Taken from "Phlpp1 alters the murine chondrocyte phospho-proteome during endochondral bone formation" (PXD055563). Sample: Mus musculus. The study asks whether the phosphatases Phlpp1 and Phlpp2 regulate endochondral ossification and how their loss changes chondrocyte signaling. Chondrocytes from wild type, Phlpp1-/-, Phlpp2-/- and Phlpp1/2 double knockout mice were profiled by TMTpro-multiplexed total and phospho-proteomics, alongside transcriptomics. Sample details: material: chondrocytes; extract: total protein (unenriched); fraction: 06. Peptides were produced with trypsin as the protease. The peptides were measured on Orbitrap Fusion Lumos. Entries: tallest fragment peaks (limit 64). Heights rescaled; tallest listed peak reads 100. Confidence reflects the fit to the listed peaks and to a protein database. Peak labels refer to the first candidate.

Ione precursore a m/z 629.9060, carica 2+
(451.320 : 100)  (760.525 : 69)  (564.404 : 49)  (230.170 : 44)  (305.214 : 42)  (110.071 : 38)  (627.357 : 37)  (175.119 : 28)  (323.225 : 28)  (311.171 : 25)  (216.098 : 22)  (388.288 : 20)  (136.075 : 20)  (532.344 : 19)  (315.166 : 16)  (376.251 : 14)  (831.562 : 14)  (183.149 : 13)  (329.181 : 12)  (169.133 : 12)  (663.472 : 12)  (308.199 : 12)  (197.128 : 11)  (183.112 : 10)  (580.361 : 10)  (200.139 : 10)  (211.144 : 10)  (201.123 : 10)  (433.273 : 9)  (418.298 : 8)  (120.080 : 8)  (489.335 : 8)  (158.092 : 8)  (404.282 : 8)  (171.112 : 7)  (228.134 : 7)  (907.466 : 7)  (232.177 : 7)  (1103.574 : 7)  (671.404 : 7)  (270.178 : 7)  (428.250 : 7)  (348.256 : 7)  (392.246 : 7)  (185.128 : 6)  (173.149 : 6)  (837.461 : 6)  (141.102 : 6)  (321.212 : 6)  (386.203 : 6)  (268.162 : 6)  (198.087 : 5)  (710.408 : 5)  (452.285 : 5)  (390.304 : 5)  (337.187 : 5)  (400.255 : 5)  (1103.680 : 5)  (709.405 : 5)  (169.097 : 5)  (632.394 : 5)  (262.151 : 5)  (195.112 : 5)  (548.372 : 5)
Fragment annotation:
* 451.32 = y1 +K[+304.2071]
* 564.40 = y2 +L
* 663.47 = y3 +V
* 760.53 = y4 +P
* 831.56 = y5 +A
* 201.12 = b2 +LS
* 329.18 = b3 +Q
* 428.25 = b4 +V
* 183.11 = b2-18
* 311.17 = b3-18
* 400.26 = a4
* 315.17 = internal-SQV
* 386.20 = internal-SQVA
* 305.21 = intact tag
Possible peptides:
* LSQVAPVLK[+304.2071] (0.99)
Formula: C52[13C]7H104N12[15N]2O15; Cleavages seen: 7 of 8; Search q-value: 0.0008; Measured neutral mass: 1257.797 Da